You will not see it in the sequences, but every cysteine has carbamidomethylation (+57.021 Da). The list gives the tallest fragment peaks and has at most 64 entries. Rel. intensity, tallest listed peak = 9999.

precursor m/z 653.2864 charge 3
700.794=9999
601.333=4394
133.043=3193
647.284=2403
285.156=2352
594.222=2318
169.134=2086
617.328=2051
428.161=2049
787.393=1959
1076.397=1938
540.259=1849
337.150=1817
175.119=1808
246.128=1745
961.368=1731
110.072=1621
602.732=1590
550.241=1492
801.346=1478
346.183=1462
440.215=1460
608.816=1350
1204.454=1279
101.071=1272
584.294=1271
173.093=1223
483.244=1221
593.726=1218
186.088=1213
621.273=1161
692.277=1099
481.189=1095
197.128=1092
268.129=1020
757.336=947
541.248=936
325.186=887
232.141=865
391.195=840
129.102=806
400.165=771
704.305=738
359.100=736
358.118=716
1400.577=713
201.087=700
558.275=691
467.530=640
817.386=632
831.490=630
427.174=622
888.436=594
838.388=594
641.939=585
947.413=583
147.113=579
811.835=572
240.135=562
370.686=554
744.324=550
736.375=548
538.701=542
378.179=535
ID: QGVCIPVQDCGCTHNGR
Est. probability: 99%
Chemical formula: C76H124N28O27S3; Calculated mass: 1956.8353 Da; Share of listed intensity explained: 66%; Backbone bonds with an ion: 14 of 16; Source protein: IgGFc-binding protein (FCGBP, Q9Y6R7); Protein's organism: Homo sapiens; Measured neutral mass: 1956.837 Da; Stretches of unproven order: Q1-G2, P6-V7
Marked peaks: a1 at 101.071; Imm-H at 110.072; Imm-C(cam) at 133.043; internal PV-CO at 169.134; y1 at 175.119; b2 at 186.088; internal PV at 197.128; y2 at 232.141; b3-NH3 at 268.129; b3 at 285.156; internal PVQ at 325.186; y3 at 346.183; b4-H2O at 427.174; b4-NH3 at 428.161; internal PVQD at 440.215; y8²⁺ at 481.189; y4 at 483.244; y9²⁺ at 538.701; b5-H2O at 540.259; b5-NH3 at 541.248; b5 at 558.275; y5 at 584.294; y10-H2O²⁺ at 593.726; y10-NH3²⁺ at 594.222; y10²⁺ at 602.732; precursor-H2O³⁺ at 647.284; y12-NH3²⁺ at 692.277; y12²⁺ at 700.794; b7-H2O at 736.375; y6 at 744.324; y13²⁺ at 757.336; y7 at 801.346; y8 at 961.368; y9 at 1076.397; y10 at 1204.454; y12 at 1400.577

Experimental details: The sample was prepared from Homo sapiens. Experimental condition: material: colorectal tissue, microdissected cells (FFPE); clinical group: adenoma. Fragmentation | HCD.